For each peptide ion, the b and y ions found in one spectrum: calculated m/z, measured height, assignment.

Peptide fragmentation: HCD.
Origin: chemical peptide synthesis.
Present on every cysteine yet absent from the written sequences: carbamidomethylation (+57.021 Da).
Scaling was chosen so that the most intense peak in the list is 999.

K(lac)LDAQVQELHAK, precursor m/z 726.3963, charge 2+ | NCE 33
147.113, 127 y1; 218.150, 118 y2;
314.207, 272 b2; 355.209, 349 y3;
429.234, 467 b3; 468.293, 170 y4;
500.271, 114 b4; 569.796, 36 y10++;
597.336, 135 y5; 628.330, 76 b5;
725.394, 253 y6; 727.398, 50 b6;
824.462, 323 y7; 855.457, 27 b7;
952.521, 201 y8; 984.500, 22 b8;
1023.558, 347 y9; 1138.585, 999 y10;
1234.643, 59 b10; 1251.669, 204 y11

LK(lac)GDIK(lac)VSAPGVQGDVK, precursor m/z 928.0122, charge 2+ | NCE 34
147.113, 99 y1; 246.181, 109 y2;
314.207, 426 b2; 361.208, 16 y3;
371.229, 145 b3; 418.230, 123 y4;
486.256, 411 b4; 546.288, 184 y5;
599.340, 79 b5; 645.357, 40 y6;
702.378, 59 y7; 799.431, 999 y8;
870.468, 197 y9; 871.470, 88 y16++;
898.524, 22 b7; 957.500, 488 y10;
1056.568, 317 y11; 1256.684, 218 y12;
1369.769, 66 y13; 1484.796, 36 y14;
1541.817, 164 y15

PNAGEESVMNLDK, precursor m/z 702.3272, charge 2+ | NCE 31
147.113, 786 y1; 212.103, 999 b2;
262.140, 247 y2; 283.140, 424 b3;
340.162, 171 b4; 360.191, 102 y6++;
375.224, 143 y3; 469.204, 99 b5;
489.267, 283 y4; 598.247, 111 b6;
620.307, 455 y5; 784.347, 43 b8;
806.408, 204 y7; 915.388, 21 b9;
935.450, 342 y8; 1029.431, 62 b10;
1064.493, 103 y9; 1121.514, 326 y10;
1192.551, 403 y11; 1257.542, 16 b12;
1306.594, 224 y12

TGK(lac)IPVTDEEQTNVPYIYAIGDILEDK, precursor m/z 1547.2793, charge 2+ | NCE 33
147.113, 45 y1; 262.140, 77 y2;
359.193, 999 b3; 391.182, 66 y3;
472.277, 151 b4; 504.266, 127 y4;
569.329, 30 b5; 617.350, 193 y5;
732.377, 83 y6; 789.399, 367 y7;
884.472, 42 b8; 902.483, 187 y8;
973.520, 195 y9; 1136.583, 275 y10;
1249.667, 67 y11; 1412.731, 37 y12;
1509.784, 623 y13; 1608.852, 57 y14